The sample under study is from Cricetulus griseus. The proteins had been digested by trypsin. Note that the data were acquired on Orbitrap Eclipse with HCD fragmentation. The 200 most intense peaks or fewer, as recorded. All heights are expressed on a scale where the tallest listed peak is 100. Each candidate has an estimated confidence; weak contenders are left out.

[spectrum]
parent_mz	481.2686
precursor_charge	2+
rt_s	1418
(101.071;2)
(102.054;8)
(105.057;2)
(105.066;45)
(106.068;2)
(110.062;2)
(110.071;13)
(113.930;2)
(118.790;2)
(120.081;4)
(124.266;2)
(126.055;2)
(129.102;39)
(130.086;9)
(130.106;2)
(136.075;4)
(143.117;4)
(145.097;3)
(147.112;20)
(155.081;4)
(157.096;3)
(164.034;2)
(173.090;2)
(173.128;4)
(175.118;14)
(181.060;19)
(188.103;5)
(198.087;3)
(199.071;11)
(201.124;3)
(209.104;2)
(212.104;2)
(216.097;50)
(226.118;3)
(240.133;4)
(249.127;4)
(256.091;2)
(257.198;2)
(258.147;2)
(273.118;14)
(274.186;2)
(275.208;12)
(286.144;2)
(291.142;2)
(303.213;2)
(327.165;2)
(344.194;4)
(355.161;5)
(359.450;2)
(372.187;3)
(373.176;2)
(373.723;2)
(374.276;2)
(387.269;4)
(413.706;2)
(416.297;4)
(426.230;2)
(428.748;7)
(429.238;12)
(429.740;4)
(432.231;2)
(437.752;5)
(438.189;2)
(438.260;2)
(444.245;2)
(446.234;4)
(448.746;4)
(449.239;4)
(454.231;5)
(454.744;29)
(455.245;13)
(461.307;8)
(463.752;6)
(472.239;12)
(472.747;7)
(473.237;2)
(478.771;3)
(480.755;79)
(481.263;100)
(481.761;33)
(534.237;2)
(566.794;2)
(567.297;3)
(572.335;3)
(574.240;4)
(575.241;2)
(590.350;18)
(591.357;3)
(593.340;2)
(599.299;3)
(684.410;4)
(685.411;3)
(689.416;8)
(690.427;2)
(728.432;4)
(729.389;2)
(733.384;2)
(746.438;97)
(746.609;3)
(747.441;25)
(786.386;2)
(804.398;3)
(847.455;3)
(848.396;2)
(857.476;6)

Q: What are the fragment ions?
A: [(147.112, "y1 +K"), (275.208, "y2 +K"), (374.276, "y3 +V"), (461.307, "y4 +S"), (590.350, "y5 +E"), (689.416, "y6 +V"), (746.438, "y7 +G"), (373.723, "y7^2"), (437.752, "y8^2 +Q"), (216.097, "b2 +SQ"), (273.118, "b3 +G"), (372.187, "b4 +V"), (129.102, "y1-H2O"), (130.086, "y1-NH3"), (257.198, "y2-H2O"), (572.335, "y5-H2O"), (728.432, "y7-H2O"), (857.476, "y8-NH3"), (428.748, "y8-H2O^2"), (429.238, "y8-NH3^2"), (198.087, "b2-H2O"), (199.071, "b2-NH3"), (256.091, "b3-NH3"), (355.161, "b4-NH3"), (188.103, "a2"), (344.194, "a4"), (157.096, "GV internal"), (444.245, "ESVK internal"), (101.071, "immonium Q"), (102.054, "immonium E"), (130.106, "y1-H2O+i"), (429.740, "y8-NH3^2+i"), (591.357, "y5+i"), (747.441, "y7+i")]

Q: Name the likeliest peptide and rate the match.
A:
1. SQGVESVKK	almost certain

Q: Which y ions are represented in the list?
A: y1, y2, y3, y4, y5, y6, y7 and y8.

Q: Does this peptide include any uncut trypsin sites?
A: 1 (after K8).